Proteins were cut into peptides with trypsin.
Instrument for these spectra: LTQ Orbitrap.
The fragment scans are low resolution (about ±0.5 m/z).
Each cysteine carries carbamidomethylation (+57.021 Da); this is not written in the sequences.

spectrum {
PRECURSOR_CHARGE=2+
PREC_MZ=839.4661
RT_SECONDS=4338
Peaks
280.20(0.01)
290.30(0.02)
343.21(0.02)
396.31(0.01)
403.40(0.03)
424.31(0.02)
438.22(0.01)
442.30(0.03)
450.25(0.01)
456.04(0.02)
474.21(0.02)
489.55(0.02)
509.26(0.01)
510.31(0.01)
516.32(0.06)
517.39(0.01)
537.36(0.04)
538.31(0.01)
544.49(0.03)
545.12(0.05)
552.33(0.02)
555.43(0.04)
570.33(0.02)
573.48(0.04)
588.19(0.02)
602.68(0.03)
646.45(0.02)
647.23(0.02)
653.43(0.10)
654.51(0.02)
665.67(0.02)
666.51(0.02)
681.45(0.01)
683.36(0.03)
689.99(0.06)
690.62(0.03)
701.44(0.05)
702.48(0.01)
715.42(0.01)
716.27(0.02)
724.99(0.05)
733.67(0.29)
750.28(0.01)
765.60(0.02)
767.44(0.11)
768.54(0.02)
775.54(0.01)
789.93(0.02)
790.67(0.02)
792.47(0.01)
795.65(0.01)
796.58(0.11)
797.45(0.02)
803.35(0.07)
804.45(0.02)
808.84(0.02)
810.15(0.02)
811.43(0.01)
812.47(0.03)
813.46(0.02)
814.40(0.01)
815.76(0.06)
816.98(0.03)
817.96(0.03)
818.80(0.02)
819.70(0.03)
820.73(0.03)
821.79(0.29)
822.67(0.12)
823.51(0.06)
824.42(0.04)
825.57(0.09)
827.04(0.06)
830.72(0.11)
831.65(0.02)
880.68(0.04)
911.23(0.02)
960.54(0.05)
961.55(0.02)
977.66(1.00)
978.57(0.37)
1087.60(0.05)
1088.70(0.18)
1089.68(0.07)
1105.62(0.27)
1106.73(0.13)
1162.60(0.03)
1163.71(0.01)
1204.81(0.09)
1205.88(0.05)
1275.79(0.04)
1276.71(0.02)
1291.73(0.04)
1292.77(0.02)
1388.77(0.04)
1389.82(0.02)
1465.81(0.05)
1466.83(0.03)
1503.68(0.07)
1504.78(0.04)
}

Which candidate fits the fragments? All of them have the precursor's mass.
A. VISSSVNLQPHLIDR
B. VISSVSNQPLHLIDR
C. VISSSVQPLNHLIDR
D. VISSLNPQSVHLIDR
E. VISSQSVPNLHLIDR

Choice C (VISSSVQPLNHLIDR).

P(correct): 99%
Fragment annotation: y3 = 403.40 | y4 = 516.32 | y5 = 653.43 | y6 = 767.44 | y8 = 977.66 | y9 = 1105.62 | y10 = 1204.81 | y11 = 1291.73 | y11 2+ = 646.45 | y12 2+ = 689.99 | y13 = 1465.81 | y13 2+ = 733.67 | y14 2+ = 789.93 | b6 = 573.48 | b7 = 701.44 | b11 = 1162.60 | b12 = 1275.79 | b13 = 1388.77 | y8-NH3 = 960.54 | y9-H2O = 1087.60 | y9-NH3 = 1088.70 | b6-H2O = 555.43 | b7-H2O = 683.36 | prec-H2O 2+ = 830.72 | y4 iso1 = 517.39 | y5 iso1 = 654.51 | b7 iso1 = 702.48 | y6 iso1 = 768.54 | y8-NH3 iso1 = 961.55 | y8 iso1 = 978.57 | y9-NH3 iso1 = 1089.68 | y9 iso1 = 1106.73 | b11 iso1 = 1163.71 | y10 iso1 = 1205.88 | b12 iso1 = 1276.71 | y11 iso1 = 1292.77 | b13 iso1 = 1389.82 | y13 iso1 = 1466.83